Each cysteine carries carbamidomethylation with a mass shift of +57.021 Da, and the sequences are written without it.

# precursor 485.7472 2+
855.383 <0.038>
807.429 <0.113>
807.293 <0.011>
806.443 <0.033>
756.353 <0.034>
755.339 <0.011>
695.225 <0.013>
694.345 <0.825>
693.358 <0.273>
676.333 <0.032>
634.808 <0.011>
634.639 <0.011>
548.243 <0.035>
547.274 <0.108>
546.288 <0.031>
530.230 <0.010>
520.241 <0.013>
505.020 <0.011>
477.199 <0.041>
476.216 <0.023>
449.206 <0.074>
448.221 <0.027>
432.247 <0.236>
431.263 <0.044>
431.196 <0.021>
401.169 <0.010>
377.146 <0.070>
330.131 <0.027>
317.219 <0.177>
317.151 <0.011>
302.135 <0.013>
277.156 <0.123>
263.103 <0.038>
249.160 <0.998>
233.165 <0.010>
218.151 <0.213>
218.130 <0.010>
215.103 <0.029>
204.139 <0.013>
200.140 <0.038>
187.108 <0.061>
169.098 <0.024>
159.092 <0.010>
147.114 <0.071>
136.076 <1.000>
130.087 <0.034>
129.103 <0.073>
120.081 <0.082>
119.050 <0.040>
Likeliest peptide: YIFDN(deam)VAK (secure)
PTMs: deamidation on N5
Elemental formula: C46H67N9O14
Calculated monoisotopic mass: 969.4807 Da
Cleavages seen: 7 of 7
From protein: Reticulocalbin-1 (RCN1, Q15293)
Protein positions: 115-122
Precursor neutral mass: 969.480 Da
Order not fixed by the main ion series: none
Fragment annotation: 120.08 = F immonium, 129.10 = y1-H2O+, 130.09 = y1-NH3+, 136.08 = Y immonium, 147.11 = y1+, 187.11 = int N(deam)V-CO, 200.14 = y2-H2O+, 215.10 = int N(deam)V, 218.15 = y2+, 249.16 = a2+, 263.10 = int FD, 277.16 = b2+, 317.22 = y3+, 330.13 = int DN(deam)V, 401.17 = int DN(deam)VA, 432.25 = y4+, 477.20 = int FDN(deam)V, 547.27 = y5+, 676.33 = y6-H2O+, 694.35 = y6+, 807.43 = y7+

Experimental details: This one is from Homo sapiens. Proteolysis was carried out with trypsin. Fragment ions were generated by HCD.